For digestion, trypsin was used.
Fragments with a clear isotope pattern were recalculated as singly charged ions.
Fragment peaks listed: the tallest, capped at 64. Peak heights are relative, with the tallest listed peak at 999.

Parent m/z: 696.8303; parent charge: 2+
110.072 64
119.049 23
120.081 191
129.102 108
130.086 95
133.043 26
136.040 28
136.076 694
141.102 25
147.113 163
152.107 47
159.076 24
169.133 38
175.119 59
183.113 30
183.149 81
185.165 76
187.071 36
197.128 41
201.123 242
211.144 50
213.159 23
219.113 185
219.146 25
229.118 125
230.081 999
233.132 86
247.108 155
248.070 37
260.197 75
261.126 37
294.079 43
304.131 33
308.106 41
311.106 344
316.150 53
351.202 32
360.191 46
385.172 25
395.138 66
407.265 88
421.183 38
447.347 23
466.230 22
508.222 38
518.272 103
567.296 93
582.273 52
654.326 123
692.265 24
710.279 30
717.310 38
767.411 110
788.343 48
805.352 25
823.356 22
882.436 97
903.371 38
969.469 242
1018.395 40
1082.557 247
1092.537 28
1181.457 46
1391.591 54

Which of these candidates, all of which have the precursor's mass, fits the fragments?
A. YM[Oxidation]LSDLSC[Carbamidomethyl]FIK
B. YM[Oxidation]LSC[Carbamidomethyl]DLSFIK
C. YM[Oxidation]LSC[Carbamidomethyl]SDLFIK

A, which is YM[Oxidation]LSDLSC[Carbamidomethyl]FIK. How many b and y ions does each candidate match? 10 for A, 7 for B and 7 for C.

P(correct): 99%
Fragment matches: 120.08 imm. F; 129.10 y1-H2O; 130.09 y1-NH3; 133.04 imm. C(cam); 136.08 imm. Y; 147.11 y1; 183.11 int(LS-H2O); 201.12 int(LS); 229.12 int(DL); 233.13 int(M[Oxidation]L-CO); 247.11 b2-CH4SO; 248.07 int(SC[Carbamidomethyl]); 260.20 y2; 261.13 int(M[Oxidation]L); 308.11 int(C[Carbamidomethyl]F); 311.11 b2; 316.15 int(LSD); 360.19 b3-CH4SO; 395.14 int(SC[Carbamidomethyl]F); 407.27 y3; 508.22 int(LSC[Carbamidomethyl]F); 567.30 y4; 654.33 y5; 767.41 y6; 882.44 y7; 969.47 y8; 1082.56 y9